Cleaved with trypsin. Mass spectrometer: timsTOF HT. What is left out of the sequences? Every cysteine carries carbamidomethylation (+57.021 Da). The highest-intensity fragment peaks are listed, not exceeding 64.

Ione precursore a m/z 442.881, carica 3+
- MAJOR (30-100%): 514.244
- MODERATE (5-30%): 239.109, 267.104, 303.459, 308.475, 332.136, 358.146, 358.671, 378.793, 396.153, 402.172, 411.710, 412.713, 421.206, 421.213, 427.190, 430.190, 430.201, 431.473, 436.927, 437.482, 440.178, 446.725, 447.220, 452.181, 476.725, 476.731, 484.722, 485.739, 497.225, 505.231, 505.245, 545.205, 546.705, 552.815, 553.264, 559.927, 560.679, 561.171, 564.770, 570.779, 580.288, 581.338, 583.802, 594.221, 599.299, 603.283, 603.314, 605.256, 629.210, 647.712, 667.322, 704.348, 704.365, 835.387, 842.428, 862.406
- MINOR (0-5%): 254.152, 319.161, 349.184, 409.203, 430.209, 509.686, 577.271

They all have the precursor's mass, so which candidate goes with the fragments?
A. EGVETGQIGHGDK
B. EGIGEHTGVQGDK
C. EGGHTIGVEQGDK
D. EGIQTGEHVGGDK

B. b and y ions with a match: 3 for A, 9 for B, 4 for C and 4 for D.

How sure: 0.99
Fragment ions:
- y3, 319.161
- y8^2+, 421.213
- y4-NH3, 430.190
- y4, 447.220
- y9-H2O^2+, 476.725
- y9^2+, 485.739
- y10-H2O^2+, 505.245
- y10^2+, 514.244
- y11^2+, 570.779
- y12^2+, 599.299
- y6, 603.314
- y7, 704.365
- b9-H2O, 862.406